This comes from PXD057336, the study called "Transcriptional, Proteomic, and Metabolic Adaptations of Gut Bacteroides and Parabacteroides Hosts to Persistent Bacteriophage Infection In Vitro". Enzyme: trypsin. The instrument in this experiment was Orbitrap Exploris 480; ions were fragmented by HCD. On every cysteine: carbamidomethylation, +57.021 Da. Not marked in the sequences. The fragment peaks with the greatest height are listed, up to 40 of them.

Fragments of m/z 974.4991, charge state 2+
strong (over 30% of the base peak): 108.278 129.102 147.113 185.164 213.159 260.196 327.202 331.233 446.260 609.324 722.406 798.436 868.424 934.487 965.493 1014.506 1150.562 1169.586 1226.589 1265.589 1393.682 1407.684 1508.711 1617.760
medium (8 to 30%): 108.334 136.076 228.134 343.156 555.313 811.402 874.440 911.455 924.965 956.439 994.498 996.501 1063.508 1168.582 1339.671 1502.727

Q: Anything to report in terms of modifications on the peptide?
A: Yes - deamidation on N14.

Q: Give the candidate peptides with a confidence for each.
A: VINLDKDSEPDIYN[Deamidated]AIK
Confidence: high

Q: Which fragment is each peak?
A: 129.102: y1-H2O | 136.076: imm(Y) | 147.113: y1 | 185.164: a2 | 213.159: b2 | 228.134: int IN | 260.196: y2 | 327.202: b3 | 331.233: y3 | 446.260: y4 | 555.313: b5 | 609.324: y5 | 722.406: y6 | 798.436: b7 | 811.402: y14²⁺ | 868.424: y15²⁺ | 924.965: y16²⁺ | 934.487: y8 | 965.493: precursor-H2O²⁺ | 996.501: b9-H2O | 1014.506: b9 | 1150.562: y10 | 1226.589: b11 | 1265.589: y11 | 1339.671: b12 | 1393.682: y12 | 1502.727: b13 | 1508.711: y13 | 1617.760: b14

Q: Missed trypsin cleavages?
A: 1, located after K6.